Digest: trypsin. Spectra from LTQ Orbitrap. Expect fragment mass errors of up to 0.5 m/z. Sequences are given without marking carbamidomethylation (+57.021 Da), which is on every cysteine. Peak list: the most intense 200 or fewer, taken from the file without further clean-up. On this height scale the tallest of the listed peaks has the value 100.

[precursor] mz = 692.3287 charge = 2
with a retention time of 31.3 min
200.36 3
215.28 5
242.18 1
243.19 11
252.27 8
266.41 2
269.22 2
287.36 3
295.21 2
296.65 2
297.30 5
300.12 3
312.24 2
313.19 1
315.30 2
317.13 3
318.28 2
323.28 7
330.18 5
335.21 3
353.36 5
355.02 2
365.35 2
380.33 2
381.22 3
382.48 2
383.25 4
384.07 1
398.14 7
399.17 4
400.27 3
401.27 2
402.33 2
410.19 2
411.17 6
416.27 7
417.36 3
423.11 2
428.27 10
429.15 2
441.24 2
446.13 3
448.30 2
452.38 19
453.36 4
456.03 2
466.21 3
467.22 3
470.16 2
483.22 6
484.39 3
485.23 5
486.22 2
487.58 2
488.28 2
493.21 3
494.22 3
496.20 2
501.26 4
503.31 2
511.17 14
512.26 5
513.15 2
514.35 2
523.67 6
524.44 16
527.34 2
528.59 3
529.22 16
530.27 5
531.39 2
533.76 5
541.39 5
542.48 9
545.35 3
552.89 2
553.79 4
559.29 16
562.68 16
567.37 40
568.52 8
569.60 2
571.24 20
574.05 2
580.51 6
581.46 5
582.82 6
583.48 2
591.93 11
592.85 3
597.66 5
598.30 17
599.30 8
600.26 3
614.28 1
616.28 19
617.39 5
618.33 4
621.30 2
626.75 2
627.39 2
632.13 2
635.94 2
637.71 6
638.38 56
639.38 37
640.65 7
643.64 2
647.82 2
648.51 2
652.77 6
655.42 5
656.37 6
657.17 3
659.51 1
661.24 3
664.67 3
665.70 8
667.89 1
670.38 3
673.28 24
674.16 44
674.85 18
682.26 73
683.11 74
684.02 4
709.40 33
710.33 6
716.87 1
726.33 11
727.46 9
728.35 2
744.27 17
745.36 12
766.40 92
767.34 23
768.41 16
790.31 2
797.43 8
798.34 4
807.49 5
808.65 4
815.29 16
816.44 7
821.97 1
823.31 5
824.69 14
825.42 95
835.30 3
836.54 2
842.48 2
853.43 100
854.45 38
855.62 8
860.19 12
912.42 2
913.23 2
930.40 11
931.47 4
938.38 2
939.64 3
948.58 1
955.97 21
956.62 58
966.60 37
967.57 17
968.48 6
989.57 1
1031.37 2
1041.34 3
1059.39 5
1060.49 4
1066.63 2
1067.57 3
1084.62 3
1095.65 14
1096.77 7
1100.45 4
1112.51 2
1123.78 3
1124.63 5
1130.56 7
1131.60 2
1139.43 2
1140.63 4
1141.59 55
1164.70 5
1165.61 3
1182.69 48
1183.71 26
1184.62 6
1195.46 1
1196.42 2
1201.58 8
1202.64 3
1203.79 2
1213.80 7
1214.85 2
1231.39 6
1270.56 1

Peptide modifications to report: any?
Yes - a heavy SILAC label on K13.

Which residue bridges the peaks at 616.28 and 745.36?
Difference 129.08, in line with glutamate (E) (residue mass 129.04).

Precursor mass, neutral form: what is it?
1382.643 Da, the result of (m/z minus 1.00728) times 2.

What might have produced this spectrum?
LEGQMGEDGNSIK[Label:13C(6)] - confident

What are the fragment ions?
243.19: b2; 300.12: b3; 335.21: y3-H2O; 353.36: y3; 411.17: b4-NH3; 428.27: b4; 429.15: b4 isotope; 524.44: y5; 559.29: b5; 571.24: y11^2+; 598.30: b6-H2O; 616.28: b6; 617.39: b6 isotope; 639.38: y6; 683.11: precursor-H2O^2+; 745.36: b7; 768.41: y7; 825.42: y8; 956.62: y9; 1031.37: b10; 1084.62: y10; 1100.45: b11-H2O; 1141.59: y11

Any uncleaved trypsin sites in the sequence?
There are none.